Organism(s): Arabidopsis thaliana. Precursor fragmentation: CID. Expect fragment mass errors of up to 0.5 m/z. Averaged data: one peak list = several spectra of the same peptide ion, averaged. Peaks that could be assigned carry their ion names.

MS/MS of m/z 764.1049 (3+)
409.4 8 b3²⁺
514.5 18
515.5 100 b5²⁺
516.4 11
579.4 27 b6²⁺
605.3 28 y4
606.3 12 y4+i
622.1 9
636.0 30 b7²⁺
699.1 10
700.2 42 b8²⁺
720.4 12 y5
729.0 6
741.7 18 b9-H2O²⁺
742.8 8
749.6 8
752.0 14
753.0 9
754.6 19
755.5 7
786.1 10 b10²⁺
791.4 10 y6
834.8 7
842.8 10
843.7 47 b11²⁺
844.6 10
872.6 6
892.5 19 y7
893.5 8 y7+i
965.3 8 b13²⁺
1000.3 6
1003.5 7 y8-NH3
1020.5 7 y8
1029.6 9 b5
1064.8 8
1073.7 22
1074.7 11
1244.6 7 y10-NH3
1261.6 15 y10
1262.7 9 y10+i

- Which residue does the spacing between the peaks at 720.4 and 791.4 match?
  The gap equals 71.0 and corresponds to alanine (A), which has a residue mass of 71.0.

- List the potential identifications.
  [iTRAQ4plex]-K[iTRAQ4plex]K[iTRAQ4plex]QPDQLQTADGWAK[iTRAQ4plex]
Chance of being right: 0.99